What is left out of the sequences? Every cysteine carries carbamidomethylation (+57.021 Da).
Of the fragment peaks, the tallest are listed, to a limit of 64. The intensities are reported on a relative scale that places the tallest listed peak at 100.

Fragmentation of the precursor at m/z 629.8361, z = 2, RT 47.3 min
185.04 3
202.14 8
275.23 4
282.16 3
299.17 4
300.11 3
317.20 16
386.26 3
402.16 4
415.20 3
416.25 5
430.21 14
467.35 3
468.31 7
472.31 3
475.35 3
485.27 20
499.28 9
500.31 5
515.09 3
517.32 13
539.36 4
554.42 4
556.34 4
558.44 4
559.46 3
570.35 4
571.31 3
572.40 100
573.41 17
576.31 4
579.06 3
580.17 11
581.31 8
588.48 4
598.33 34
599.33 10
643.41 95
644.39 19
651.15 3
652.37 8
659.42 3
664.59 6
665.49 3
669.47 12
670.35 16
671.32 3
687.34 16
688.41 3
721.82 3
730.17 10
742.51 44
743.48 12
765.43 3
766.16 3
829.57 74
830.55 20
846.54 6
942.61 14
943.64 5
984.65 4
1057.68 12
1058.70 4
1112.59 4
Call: NSDLSVAPSIQK
Certainty: confident, 99%
Formula: C53H91N15O20; Monoisotopic mass: 1257.6565 Da; Precursor mass error: +0.9 ppm; Intensity explained: 78%; Bond coverage: 9 of 11; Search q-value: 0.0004; Source protein: Ribonucleoside-diphosphate reductase (nrdE, Q601P3); Species: Mesomycoplasma hyopneumoniae; Observed mass: 1257.658 Da; Residues whose order the peaks leave open: N1-S2, S9-I10
Identified fragments: 185.04 b2-NH3, 202.14 b2, 275.23 y2, 299.17 b3-H2O, 317.20 b3, 402.16 a4, 430.21 b4, 475.35 y4, 499.28 b5-H2O, 517.32 b5, 554.42 y5-H2O, 572.40 y5, 573.41 y5 isotope, 598.33 b6-H2O, 643.41 y6, 644.39 y6 isotope, 659.42 a7, 669.47 b7-H2O, 670.35 b7-NH3, 671.32 b7-NH3 isotope, 687.34 b7, 688.41 b7 isotope, 742.51 y7, 743.48 y7 isotope, 829.57 y8, 830.55 y8 isotope, 942.61 y9, 943.64 y9 isotope, 984.65 b10, 1057.68 y10, 1058.70 y10 isotope, 1112.59 b11

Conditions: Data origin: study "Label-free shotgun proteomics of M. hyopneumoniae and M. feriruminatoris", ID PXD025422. The study's record names Mesomycoplasma hyopneumoniae 232 and Mycoplasma feriruminatoris. Conditions of this sample: strain: 232; material: cells; medium: Hayflick medium without glucose with 0.5% sodium pyruvate; time: 48 h growth. The sample was digested using trypsin. Peptides were fragmented with CID and the spectra were recorded on LTQ Orbitrap Velos. Fragment tolerance: 0.5 m/z.